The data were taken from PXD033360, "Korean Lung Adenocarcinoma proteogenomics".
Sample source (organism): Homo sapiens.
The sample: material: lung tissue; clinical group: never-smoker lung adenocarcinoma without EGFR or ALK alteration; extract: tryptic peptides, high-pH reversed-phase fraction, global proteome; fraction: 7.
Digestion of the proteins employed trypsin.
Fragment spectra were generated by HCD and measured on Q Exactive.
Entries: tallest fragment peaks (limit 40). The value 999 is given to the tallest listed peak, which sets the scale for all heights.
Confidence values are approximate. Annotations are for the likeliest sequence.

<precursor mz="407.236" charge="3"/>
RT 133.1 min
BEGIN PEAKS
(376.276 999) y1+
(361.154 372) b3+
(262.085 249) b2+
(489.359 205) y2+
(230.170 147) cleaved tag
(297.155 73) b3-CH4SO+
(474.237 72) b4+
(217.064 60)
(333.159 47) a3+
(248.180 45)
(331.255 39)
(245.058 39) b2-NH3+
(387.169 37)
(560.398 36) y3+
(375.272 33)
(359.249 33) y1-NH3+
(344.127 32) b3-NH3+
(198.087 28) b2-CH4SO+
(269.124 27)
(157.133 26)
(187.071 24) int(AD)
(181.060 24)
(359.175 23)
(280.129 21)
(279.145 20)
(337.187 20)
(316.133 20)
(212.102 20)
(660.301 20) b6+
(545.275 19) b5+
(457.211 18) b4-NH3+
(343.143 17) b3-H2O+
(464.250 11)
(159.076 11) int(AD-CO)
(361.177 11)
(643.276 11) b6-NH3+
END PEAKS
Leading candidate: M[+15.9949]NVLADALK[+229.1629] (99%)
PTMs: oxidation on M1 and a TMT 6/10/11-plex tag on K9
Calculated mass: 1218.6845 Da
Share of listed intensity explained: 85%
Bonds covered: 7 of 8
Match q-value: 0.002
From protein: Small ribosomal subunit protein uS8 (RPS15A, P62244)
Taxon: Homo sapiens
Observed mass: 1218.686 Da
Residues whose order the peaks leave open: M1-N2